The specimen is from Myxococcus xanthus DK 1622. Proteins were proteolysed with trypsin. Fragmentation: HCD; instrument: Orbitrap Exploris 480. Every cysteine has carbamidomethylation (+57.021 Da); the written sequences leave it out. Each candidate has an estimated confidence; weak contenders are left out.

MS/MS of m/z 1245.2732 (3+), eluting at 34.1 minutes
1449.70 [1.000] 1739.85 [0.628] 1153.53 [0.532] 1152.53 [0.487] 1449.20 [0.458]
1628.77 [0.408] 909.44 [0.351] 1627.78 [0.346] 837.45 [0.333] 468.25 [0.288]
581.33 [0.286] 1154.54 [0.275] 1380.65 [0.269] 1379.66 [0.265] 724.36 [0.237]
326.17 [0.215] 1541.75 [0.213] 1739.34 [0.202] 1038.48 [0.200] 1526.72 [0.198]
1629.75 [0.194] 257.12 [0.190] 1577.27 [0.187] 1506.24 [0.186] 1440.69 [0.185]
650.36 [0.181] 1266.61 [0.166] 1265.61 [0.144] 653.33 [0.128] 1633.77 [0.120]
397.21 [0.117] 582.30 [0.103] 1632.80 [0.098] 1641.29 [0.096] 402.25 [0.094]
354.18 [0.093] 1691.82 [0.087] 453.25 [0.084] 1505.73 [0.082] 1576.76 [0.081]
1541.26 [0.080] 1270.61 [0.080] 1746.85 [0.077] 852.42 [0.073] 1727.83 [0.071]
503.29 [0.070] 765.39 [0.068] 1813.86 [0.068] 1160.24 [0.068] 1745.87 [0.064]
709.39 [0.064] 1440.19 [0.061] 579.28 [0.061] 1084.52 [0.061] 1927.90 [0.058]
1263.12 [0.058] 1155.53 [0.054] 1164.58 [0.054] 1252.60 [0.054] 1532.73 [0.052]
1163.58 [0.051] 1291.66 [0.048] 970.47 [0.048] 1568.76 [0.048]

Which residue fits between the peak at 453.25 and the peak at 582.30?
The residue mass of glutamate (E) is 129.04, which matches the gap of 129.05.

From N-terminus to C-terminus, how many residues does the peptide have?
The peptide has 36 residues.

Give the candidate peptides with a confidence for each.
{"GAQPVEAAIPFEHTTSGLNSVTFNINEGSDFTGAVR": "99%"}

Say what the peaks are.
y_4 (402.25), y_5 +T (503.29), y_6 +F (650.36), y_7 +D (765.39), y_8 +S (852.42), y_9 +G (909.44), y_10 +E (1038.48), y_11 +N (1152.53), y_12 +I (1265.61), y_13 +N (1379.66), y_14 +F (1526.72), y_15 +T (1627.78), y_17 +SV (1813.86), y_18 +N (1927.90), y_27^2+ (1449.20), y_28^2+ +I (1505.73), y_29^2+ +A (1541.26), y_30^2+ +A (1576.76), y_31^2+ +E (1641.29), y_33^2+ +PV (1739.34), b_3 +GAQ (257.12), b_4 +P (354.18), b_5 +V (453.25), b_6 +E (582.30), b_7 +A (653.33), b_8 +A (724.36), b_9 +I (837.45), b_25^2+ (1291.66), y_21-NH3^2+ (1084.52), y_27-H2O^2+ (1440.19), y_27-NH3^2+ (1440.69), y_31-NH3^2+ (1632.80), b_15-NH3 (1532.73), PVE internal (326.17), PVEA internal (397.21), PVEAA internal (468.25), PVEAAI internal (581.33), y_11 M+1 (1153.53), y_12 M+1 (1266.61), y_13 M+1 (1380.65), y_27^2+ M+1 (1449.70), y_28^2+ M+1 (1506.24), y_29^2+ M+1 (1541.75), y_30^2+ M+1 (1577.27), y_15 M+1 (1628.77), y_33^2+ M+1 (1739.85)

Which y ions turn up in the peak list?
y4, y5, y6, y7, y8, y9, y10, y11, y12, y13, y14, y15, y17, y18, y27, y28, y29, y30, y31 and y33.